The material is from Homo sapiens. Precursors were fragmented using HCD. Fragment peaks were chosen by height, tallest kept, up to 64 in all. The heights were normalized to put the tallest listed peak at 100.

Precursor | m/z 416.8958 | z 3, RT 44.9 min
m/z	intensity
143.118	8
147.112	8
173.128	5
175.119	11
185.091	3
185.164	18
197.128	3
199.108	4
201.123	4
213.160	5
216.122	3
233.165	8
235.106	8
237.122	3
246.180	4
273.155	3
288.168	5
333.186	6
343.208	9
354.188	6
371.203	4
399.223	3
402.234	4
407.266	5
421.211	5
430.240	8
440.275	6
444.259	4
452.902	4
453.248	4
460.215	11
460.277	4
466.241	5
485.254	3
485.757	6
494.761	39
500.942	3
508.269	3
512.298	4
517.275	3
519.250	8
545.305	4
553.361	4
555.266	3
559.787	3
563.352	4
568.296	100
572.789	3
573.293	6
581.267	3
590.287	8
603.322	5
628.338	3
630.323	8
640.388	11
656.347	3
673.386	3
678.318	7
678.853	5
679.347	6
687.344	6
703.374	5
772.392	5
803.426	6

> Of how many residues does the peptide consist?
A total of 11 residues.

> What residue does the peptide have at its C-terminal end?
It is arginine (R).

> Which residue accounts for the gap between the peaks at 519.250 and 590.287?
Subtraction gives 71.037, which matches the residue mass of alanine (A) (71.037).

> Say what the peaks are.
175.12,y1
233.17,a2
333.19,y3
430.24,y8(2+)
485.76,b9-NH3(2+)
494.76,y9(2+)
519.25,y5
559.79,y10-NH3(2+)
568.30,y10(2+)
590.29,y6
703.37,y7

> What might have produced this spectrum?
IFERIAGEASR (confident)

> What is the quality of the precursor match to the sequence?
Calculated m/z: 416.8947; error: +2.7 ppm.

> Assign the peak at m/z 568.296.
The peak at m/z 568.296 is y10(2+): the last 10 residues (FERIAGEASR), charge 2+.

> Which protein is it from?
Histone H2B type 1-D (H2BC5, P58876), residues 70 to 80; number of other genes with the same peptide: 13.